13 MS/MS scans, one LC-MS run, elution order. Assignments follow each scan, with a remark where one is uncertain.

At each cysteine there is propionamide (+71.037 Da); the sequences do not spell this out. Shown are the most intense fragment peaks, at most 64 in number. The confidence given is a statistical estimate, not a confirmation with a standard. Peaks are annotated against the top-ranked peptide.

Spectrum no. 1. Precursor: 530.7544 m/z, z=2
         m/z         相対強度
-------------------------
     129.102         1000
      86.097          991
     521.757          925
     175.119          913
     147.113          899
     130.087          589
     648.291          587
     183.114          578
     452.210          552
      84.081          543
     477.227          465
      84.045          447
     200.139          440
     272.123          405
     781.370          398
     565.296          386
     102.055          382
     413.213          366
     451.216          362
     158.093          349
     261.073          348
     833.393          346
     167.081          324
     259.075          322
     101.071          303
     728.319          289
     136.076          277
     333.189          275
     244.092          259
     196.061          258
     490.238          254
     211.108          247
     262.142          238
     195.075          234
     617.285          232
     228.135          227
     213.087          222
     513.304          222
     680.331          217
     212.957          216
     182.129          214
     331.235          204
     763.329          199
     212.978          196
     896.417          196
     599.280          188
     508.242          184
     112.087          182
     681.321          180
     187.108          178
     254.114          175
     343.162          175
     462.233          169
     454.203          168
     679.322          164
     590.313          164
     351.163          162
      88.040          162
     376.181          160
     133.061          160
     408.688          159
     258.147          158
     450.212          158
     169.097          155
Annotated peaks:
ion	m/z
y1+	175.119
y3+	333.189
y4+	462.233
y6+	648.291
y7+	763.329
b3+	413.213
b5+	599.280
b6+	728.319
y1-NH3+	158.093
p-H2O++	521.757
E-H2O immonium	84.045
L/I immonium	86.097
D immonium	88.040
E immonium	102.055
R-NH3 immonium	112.087
What it could be: {"[+27.9949]-RLDGEESAR": "75%"}

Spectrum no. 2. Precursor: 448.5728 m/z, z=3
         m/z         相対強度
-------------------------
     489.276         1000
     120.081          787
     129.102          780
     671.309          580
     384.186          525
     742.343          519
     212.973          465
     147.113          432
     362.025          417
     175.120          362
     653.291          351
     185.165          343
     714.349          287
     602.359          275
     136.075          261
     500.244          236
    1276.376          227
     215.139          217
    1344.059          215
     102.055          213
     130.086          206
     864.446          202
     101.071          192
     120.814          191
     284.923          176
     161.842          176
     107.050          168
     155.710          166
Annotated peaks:
ion	m/z
y1+	175.120
y4+	489.276
y5+	602.359
b4+	500.244
b6+	671.309
b7+	742.343
b6-H2O+	653.291
a7+	714.349
What it could be: {"RLDN[+0.9840]GNALNTVR": "85%"}
PTMs: deamidation on N4
Intensity explained: 36%

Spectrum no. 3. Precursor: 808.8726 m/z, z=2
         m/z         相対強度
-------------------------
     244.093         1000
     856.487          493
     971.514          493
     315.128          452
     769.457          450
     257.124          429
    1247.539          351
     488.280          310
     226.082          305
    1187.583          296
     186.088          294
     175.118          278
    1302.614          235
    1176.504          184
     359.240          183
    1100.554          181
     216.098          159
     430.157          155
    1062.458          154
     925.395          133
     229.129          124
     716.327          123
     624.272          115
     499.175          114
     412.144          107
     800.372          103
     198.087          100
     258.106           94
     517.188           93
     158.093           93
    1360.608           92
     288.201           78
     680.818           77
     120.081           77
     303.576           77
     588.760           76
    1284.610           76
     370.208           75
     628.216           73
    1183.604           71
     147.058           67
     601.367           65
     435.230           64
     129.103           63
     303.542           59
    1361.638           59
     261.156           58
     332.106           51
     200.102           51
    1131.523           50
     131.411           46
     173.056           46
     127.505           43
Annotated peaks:
ion	m/z
y1+	175.118
y2+	288.201
y3+	359.240
y4+	488.280
y5+	601.367
y7+	769.457
y8+	856.487
y9+	971.514
y10+	1100.554
y11+	1187.583
y12+	1302.614
b2+	173.056
b3+	244.093
b4+	315.128
b5+	430.157
b6+	517.188
y1-NH3+	158.093
y12-H2O+	1284.610
b3-H2O+	226.082
b5-H2O+	412.144
b6-H2O+	499.175
b7-H2O+	628.216
a3+	216.098
int(AAD)	258.106
int(DSE)	332.106
What it could be: {"[+27.9949]-GSAADSEDSPAIEAIR": "90%"}
PTMs: formylation on the N-terminus
Intensity explained: 65%

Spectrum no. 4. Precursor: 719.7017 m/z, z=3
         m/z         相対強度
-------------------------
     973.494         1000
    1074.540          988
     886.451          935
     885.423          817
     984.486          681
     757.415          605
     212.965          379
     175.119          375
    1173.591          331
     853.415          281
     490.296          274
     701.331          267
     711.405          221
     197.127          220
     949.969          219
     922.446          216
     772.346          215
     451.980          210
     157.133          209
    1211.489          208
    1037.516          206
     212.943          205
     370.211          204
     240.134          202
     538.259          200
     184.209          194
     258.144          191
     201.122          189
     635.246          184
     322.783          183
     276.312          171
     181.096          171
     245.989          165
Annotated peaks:
ion	m/z
y1+	175.119
y4+	490.296
y7+	757.415
y8+	886.451
y9+	973.494
y10+	1074.540
y11+	1173.591
b7+	772.346
b8+	885.423
b9+	984.486
y7-H2O++	370.211
b2-NH3+	240.134
int(SL)	201.122
What it could be: {"KQPESDSLVVTSED[-18.0106]GITTIR": "35%"}

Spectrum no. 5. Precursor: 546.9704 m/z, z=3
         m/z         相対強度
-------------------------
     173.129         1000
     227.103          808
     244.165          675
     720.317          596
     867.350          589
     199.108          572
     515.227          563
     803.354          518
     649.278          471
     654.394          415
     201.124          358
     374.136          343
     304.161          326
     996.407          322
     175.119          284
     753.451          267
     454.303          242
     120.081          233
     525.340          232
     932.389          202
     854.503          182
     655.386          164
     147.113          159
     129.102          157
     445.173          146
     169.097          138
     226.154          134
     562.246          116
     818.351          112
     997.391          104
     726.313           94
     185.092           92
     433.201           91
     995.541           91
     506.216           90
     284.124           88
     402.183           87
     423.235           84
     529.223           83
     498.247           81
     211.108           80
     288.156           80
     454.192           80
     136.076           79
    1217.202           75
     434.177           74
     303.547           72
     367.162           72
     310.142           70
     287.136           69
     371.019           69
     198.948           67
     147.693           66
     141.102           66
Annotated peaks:
ion	m/z
y1+	147.113
y2+	244.165
y4+	454.303
y5+	525.340
y7+	753.451
y8+	854.503
b2+	201.124
b3+	288.156
y1-H2O+	129.102
y2-H2O+	226.154
a2+	173.129
int(PEG)	284.124
What it could be: {"SLSPEGTLTVEAPLPK": "99%"}
PTMs: none
Intensity explained: 29%

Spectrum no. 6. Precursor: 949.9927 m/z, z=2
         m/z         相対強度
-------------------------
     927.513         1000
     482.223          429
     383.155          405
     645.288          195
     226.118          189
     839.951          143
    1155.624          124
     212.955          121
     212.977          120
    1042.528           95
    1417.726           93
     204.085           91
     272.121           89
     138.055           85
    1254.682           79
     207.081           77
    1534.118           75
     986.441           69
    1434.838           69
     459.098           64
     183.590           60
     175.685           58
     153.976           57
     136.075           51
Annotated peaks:
ion	m/z
y8+	927.513
y9+	1042.528
y10+	1155.624
y11+	1254.682
b3+	383.155
b4+	482.223
b5+	645.288
int(PQ)	226.118
Y immonium	136.075
What it could be: {"[+27.9949]-EPQVYVLDPPKEELSK": "40%"}

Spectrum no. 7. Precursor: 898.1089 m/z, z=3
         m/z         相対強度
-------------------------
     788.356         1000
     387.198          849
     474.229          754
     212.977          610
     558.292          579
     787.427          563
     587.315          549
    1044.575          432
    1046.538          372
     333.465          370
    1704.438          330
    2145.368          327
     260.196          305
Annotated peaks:
ion	m/z
y3+	387.198
y4+	474.229
y5+	587.315
y7+	787.427
y10+	1044.575
b5+	558.292
What it could be: {"ITTQNPLNQSSMNAM[+15.9949]GSLSILSPDR as its M+1 isotope": "55%", "ITTQNPLNQSSM[+15.9949]NAMGSLSILSPDR as its M+1 isotope": "30%"}

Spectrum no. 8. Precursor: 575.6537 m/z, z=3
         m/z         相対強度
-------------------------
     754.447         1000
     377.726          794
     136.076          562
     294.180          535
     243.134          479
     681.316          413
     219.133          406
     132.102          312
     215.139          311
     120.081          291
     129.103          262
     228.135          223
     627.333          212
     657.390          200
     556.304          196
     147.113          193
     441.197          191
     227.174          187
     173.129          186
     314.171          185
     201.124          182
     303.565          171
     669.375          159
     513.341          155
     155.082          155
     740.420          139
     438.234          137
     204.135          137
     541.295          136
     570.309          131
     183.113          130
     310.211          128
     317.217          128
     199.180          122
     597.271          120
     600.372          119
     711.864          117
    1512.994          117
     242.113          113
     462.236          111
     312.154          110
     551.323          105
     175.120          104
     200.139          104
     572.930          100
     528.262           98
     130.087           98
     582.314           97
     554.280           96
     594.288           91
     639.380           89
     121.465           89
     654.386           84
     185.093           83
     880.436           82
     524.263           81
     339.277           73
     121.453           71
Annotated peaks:
ion	m/z
y1+	147.113
y2+	204.135
y3+	317.217
y5+	513.341
y6+	600.372
y7+	657.390
y8+	754.447
y8++	377.726
y1-H2O+	129.103
y1-NH3+	130.087
y7-H2O+	639.380
b3-H2O+	312.154
b4-H2O+	441.197
b5-H2O+	554.280
int(PGS)	242.113
int(PVL)	310.211
int(PGSPV)	438.234
int(PGSPVL)	551.323
What it could be: {"ESLEIIDGLPGSPVLGK as its M+1 isotope": "90%"}
PTMs: none
Intensity explained: 35%

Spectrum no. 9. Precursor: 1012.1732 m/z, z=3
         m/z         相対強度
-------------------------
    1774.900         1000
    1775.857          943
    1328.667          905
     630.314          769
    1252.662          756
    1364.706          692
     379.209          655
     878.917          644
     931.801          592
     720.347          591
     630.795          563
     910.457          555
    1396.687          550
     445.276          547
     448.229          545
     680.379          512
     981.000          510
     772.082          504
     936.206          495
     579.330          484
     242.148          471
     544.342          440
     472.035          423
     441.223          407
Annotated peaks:
ion	m/z
y4+	445.276
y5+	544.342
y12+	1364.706
y16+	1774.900
y25++	1396.687
b2+	242.148
b3+	379.209
b5+	579.330
b6+	680.379
b11++	630.314
b16++	878.917
b4-H2O+	448.229
b13-H2O++	720.347
What it could be: {"IQHSITAQDHQPTPDSCIISM[+15.9949]VVGQLK as its M+1 isotope": "85%"}
PTMs: oxidation on M21
Intensity explained: 54%

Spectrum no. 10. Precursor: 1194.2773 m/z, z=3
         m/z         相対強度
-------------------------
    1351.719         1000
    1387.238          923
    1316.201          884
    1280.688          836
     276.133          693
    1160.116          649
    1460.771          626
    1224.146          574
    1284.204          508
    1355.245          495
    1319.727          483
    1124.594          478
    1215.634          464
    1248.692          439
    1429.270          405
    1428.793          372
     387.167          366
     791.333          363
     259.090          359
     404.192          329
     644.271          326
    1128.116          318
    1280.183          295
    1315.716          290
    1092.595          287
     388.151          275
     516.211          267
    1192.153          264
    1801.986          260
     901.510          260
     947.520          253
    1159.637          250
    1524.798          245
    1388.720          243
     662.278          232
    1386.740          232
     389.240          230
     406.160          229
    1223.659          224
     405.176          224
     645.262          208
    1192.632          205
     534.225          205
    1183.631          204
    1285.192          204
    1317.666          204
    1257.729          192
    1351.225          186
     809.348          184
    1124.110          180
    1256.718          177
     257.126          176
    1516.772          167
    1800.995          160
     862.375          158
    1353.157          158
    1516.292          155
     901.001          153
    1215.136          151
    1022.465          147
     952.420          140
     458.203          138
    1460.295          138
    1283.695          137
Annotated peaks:
ion	m/z
y3+	389.240
y8+	947.520
y11+	1256.718
y15+	1800.995
y15++	901.001
y19++	1124.110
y20++	1159.637
y21++	1223.659
y22++	1280.183
y23++	1315.716
y24++	1351.225
y25++	1386.740
y26++	1460.295
b2+	259.090
b3+	406.160
b4+	534.225
b5+	662.278
b6+	809.348
b9+	1022.465
b23++	1317.666
y21-NH3++	1215.136
b3-H2O+	388.151
b4-H2O+	516.211
b5-H2O+	644.271
b5-NH3+	645.262
b6-H2O+	791.333
b7-H2O+	862.375
int(QAG)	257.126
int(EFQ-H2O)	387.167
int(FQQ)	404.192
int(EFQ)	405.176
y15++ M+1	901.510
y11+ M+1	1257.729
y22++ M+1	1280.688
y15+ M+1	1801.986
What it could be: {"EEFQQFAAALQAGM[+15.9949]EIGW[+31.9898]LRPVIGPQYLLEK": "75%"}

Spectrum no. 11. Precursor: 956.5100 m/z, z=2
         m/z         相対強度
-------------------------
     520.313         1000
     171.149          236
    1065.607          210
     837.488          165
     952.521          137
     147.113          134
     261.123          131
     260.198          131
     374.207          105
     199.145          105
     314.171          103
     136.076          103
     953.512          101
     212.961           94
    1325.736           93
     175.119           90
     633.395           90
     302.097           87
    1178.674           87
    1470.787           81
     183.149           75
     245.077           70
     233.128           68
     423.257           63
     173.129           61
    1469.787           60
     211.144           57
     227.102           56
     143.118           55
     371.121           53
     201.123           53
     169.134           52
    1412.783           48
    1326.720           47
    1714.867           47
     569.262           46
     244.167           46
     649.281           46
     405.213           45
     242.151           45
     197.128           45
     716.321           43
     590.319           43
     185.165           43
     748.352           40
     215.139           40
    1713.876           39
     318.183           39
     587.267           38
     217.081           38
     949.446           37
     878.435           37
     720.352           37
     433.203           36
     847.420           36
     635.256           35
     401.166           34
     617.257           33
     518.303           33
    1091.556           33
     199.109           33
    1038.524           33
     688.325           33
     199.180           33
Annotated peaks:
ion	m/z
y1+	147.113
y2+	260.198
y3+	423.257
y4+	520.313
y5+	633.395
y7+	837.488
y8+	952.521
y9+	1065.607
y10+	1178.674
y11+	1325.736
y12+	1412.783
y13+	1469.787
y15+	1713.876
b2+	199.145
b3+	314.171
b6+	587.267
b8+	847.420
b6-H2O+	569.262
b7-H2O+	716.321
a2+	171.149
int(IP-CO)	183.149
int(IP)	211.144
int(DE-CO)	217.081
int(PY-CO)	233.128
int(DE)	245.077
int(PY)	261.123
int(DEG)	302.097
int(GFI)	318.183
int(IPY)	374.207
int(VDEG)	401.166
int(GSFI)	405.213
Y immonium	136.076
y13+ M+1	1470.787
y15+ M+1	1714.867
What it could be: {"VVDEGSFILDGFIPYLK": "99%"}
PTMs: none
Intensity explained: 73%

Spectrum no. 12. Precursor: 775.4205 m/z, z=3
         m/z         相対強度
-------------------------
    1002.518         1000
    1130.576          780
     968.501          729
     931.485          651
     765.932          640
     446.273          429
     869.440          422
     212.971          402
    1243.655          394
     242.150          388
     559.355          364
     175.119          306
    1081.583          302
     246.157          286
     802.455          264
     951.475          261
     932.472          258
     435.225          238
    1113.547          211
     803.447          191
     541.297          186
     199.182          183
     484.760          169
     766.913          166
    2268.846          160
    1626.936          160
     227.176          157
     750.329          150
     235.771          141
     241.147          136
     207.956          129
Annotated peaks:
ion	m/z
y1+	175.119
y2+	246.157
y4+	446.273
y5+	559.355
y7+	802.455
y8+	931.485
y9+	1002.518
y10+	1130.576
y11+	1243.655
b2+	242.150
b8+	869.440
b9+	968.501
b10+	1081.583
y10-NH3+	1113.547
b9-NH3+	951.475
int(IL-CO)	199.182
int(IL)	227.176
What it could be: {"LQGGQIE[+14.0157]EVILQAENELSLAR": "45%", "LQGGQIEE[+14.0157]VILQAENELSLAR": "45%"}

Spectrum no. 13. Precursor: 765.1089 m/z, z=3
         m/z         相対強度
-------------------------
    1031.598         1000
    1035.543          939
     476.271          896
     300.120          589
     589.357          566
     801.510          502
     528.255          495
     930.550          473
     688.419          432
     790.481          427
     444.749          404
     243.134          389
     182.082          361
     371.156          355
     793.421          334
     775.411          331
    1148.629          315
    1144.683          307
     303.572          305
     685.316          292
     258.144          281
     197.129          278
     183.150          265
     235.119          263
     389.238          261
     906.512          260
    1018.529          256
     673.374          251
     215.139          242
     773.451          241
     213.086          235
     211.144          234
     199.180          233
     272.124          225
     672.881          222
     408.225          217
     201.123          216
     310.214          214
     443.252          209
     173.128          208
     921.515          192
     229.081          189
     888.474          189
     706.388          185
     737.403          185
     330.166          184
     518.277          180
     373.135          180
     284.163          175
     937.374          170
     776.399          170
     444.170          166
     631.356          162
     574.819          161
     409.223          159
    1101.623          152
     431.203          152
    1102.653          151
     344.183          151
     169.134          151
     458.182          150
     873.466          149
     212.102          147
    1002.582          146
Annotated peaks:
ion	m/z
y3+	389.238
y4+	476.271
y5+	589.357
y6+	688.419
y7+	801.510
y8+	930.550
y9+	1031.598
y10+	1144.683
b2+	212.102
b4+	408.225
b7+	706.388
b8+	793.421
b9+	906.512
b10+	1035.543
b11+	1148.629
y2-H2O+	258.144
b8-H2O+	775.411
b8-NH3+	776.399
b10-NH3+	1018.529
int(PV-CO)	169.134
int(LS-CO)	173.128
int(PV)	197.129
int(LS)	201.123
int(LT)	215.139
int(LE)	243.134
int(SLE)	330.166
int(LTE)	344.183
int(LSLE)	443.252
What it could be: {"NPPVNALSLELLTELVISLEK as its M+1 isotope": "99%"}
PTMs: none
Intensity explained: 53%

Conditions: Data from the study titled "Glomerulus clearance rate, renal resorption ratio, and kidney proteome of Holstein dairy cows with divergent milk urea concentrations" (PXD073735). Taxonomy: Bos taurus. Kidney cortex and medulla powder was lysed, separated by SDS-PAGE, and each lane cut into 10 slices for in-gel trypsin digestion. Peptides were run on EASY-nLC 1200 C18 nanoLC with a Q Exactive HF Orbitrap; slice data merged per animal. The digesting enzyme was trypsin. Measurements were performed with Q Exactive HF as the instrument.